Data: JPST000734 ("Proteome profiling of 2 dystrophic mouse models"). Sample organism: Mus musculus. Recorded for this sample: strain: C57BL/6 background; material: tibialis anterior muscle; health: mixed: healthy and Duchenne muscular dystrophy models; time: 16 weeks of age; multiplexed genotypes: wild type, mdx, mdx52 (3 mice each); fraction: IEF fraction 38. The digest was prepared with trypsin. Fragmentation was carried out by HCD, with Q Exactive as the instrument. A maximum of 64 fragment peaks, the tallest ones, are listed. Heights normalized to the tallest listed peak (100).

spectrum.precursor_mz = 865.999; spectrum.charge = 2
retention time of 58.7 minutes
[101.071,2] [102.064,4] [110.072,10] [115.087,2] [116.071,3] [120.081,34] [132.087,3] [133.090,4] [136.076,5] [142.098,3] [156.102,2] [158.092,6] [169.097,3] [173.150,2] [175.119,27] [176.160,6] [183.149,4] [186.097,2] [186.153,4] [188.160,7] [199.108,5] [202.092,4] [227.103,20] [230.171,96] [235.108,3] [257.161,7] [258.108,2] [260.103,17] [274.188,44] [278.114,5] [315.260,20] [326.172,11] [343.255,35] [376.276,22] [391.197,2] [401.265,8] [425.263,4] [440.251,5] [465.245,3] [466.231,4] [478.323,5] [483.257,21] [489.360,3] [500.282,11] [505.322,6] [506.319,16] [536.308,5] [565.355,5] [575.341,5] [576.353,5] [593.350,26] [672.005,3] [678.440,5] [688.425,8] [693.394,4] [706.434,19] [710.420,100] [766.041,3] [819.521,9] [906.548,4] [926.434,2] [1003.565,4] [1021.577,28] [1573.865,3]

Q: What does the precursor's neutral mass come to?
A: Using (m/z − 1.00728) × 2, the mass is 1729.983 Da.

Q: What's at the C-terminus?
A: Residue: arginine (R).

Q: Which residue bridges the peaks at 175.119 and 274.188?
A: For a gap of 99.069, the match is valine (V), with residue mass 99.068.

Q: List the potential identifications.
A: [+229.1629]-LYSLLSDPIPEVR (almost certain)

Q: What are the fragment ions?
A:
* 175.119 = y1
* 274.188 = y2
* 500.282 = y4
* 710.420 = y6
* 343.255 = b1
* 506.319 = b2
* 593.350 = b3
* 706.434 = b4
* 819.521 = b5
* 906.548 = b6
* 1021.577 = b7
* 158.092 = y1-17
* 257.161 = y2-17
* 483.257 = y4-17
* 693.394 = y6-17
* 575.341 = b3-18
* 688.425 = b4-18
* 1003.565 = b7-18
* 315.260 = a1
* 478.323 = a2
* 565.355 = a3
* 678.440 = a4
* 199.108 = internal PE-28
* 227.103 = internal PE
* 326.172 = internal DPI
* 536.308 = internal PIPEV
* 136.076 = imm(Y)
* 230.171 = tag ion

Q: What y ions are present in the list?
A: y1, y2, y4 and y6.

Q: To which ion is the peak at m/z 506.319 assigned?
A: m/z 506.319: b2, the first 2 residues (LY), charge 1+.

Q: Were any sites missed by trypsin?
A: None.

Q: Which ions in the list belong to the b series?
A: b1, b2, b3, b4, b5, b6 and b7.